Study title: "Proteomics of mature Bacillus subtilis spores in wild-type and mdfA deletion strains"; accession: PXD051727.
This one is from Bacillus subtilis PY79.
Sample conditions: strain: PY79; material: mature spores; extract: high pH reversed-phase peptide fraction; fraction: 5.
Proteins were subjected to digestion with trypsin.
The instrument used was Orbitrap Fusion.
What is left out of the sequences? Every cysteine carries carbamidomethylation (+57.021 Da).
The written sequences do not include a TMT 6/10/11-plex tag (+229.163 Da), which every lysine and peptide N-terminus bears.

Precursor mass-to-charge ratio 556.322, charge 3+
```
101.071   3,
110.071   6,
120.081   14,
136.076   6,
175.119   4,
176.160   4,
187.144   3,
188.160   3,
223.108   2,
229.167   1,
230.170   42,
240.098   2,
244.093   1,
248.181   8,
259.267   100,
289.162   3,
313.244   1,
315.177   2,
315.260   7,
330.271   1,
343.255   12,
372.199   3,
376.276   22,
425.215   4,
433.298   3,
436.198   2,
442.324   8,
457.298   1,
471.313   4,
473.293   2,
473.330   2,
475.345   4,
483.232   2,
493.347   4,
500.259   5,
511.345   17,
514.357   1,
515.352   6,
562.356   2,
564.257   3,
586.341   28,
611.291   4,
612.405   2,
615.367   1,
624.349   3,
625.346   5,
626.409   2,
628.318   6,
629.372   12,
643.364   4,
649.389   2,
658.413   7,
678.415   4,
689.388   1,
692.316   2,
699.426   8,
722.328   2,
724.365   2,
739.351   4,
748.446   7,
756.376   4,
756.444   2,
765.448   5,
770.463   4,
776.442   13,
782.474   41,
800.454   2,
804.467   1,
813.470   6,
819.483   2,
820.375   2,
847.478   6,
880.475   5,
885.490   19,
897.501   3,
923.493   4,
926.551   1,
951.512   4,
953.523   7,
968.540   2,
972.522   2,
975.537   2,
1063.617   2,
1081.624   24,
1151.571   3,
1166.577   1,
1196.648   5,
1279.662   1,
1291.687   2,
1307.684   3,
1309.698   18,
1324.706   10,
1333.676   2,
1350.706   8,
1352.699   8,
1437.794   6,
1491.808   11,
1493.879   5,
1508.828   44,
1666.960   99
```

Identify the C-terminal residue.
Lysine (K).

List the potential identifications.
LQDLAN(deam)SYRK - 0.99

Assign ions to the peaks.
101.071,Imm-Q
136.076,Imm-Y
230.170,tag ion
315.260,a1
343.255,b1
376.276,y1
471.313,b2
515.352,y2-NH3
586.341,b3
678.415,y3-NH3
699.426,b4
765.448,y4-NH3
770.463,b5
782.474,y4
880.475,y5-NH3
885.490,b6
897.501,y5
951.512,y6-NH3
968.540,y6
972.522,b7
1063.617,y7-H2O
1081.624,y7
1196.648,y8
1291.687,b9
1307.684,y9-NH3
1324.706,y9
1666.960,precursor

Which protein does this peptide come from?
Putative phosphoesterase YjcG (yjcG, O31629), residues 13 to 22.

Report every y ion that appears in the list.
y1, y4, y5, y6, y7, y8 and y9.

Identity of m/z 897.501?
The ion y5 gives the peak at m/z 897.501; it corresponds to the last 5 residues (NSYRK), charge 1+.